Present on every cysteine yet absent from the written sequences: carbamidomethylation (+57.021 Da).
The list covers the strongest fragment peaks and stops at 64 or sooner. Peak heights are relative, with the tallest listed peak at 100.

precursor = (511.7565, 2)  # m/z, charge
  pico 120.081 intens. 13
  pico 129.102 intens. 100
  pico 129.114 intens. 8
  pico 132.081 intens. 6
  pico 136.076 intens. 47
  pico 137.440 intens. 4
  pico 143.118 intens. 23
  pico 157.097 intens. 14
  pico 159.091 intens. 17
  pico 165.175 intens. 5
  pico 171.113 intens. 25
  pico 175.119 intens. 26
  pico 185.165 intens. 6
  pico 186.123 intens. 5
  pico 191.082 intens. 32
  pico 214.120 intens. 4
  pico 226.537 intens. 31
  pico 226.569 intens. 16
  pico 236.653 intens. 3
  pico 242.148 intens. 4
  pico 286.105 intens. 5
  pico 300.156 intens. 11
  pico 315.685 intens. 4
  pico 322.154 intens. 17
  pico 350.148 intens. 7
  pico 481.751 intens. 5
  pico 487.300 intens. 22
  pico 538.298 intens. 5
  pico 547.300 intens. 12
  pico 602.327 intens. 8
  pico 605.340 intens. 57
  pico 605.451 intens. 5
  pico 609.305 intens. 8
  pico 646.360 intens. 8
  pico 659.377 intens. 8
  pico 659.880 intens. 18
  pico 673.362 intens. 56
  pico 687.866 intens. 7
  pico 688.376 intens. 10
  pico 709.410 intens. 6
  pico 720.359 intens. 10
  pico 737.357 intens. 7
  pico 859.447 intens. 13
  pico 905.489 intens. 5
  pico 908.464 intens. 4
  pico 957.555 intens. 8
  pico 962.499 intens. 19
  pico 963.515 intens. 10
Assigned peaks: R immonium = 129.114, Y immonium = 136.076, W immonium = 159.091, y1+ = 175.119, internal ADL = 300.156, a2+ = 322.154, b2+ = 350.148, y4+ = 487.300, y5+ = 602.327, y6+ = 673.362, y7+ = 859.447
Possible sequences:
1. YWADLQAR (confident)
Modifications: none | Chemical formula: C47H67N13O13 | Monoisotopic mass: 1021.4981 Da | Matched intensity: 31% | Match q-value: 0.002 | Precursor neutral mass: 1021.498 Da | Order not shown by the fragments: L5-A7

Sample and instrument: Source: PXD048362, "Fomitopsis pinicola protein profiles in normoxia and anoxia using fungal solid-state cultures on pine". Sample source (organism): Fomitopsis pinicola. Digestion was done with trypsin. Measured on Orbitrap Exploris 480.